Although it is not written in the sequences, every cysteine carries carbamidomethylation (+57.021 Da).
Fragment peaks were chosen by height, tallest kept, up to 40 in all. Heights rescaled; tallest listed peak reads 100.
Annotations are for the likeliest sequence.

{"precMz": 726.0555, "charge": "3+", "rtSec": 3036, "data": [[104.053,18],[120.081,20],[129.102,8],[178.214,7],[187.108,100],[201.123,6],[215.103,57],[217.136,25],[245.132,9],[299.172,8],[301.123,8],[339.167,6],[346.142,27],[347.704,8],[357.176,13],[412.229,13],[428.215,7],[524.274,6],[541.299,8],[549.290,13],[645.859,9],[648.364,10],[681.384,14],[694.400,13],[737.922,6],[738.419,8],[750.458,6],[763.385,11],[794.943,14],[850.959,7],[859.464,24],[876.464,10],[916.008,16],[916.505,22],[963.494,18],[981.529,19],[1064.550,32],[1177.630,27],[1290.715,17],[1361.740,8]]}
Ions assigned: 187.108 (a2), 215.103 (b2), 1064.550 (y9), 1177.630 (y10), 346.142 (b3), 217.136 (int. ML-CO), 859.464 (y15++), 916.505 (y16++ M+1), 981.529 (y17++), 963.494 (y8), 104.053 (immonium M), 1290.715 (y11), 916.008 (y16++), 681.384 (y12++), 794.943 (y14++), 412.229 (y3), 549.290 (y4), 357.176 (int. LEN), 763.385 (y6), 876.464 (y7), 648.364 (y5), 245.132 (int. ML), 645.859 (y11++), 1361.740 (y12), 299.172 (int. NLA), 129.102 (y1-H2O), 738.419 (y13++ M+1), 850.959 (y15-NH3++), 428.215 (int. ENLA), 201.123 (int. SL), 737.922 (y13++), 339.167 (int. LEN-H2O)
Top candidate: DVMLENLALLTSLDVHHQK, high, 99%
Modifications: none
Molecular formula: C95H158N26O30S
Error: +4.1 ppm
Intensity explained: 88%
Measured neutral mass: 2175.145 Da
Order not fixed by the main ion series: D1-V2, H17-K19

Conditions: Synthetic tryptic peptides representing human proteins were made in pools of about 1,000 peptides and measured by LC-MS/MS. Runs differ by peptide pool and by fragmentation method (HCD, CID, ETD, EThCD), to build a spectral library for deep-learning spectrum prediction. Conditions of this sample: run type: standard; material: synthetic tryptic peptide pool. The measurements used Orbitrap Fusion ETD as the mass spectrometer and HCD for fragmentation. Source: synthetic peptides.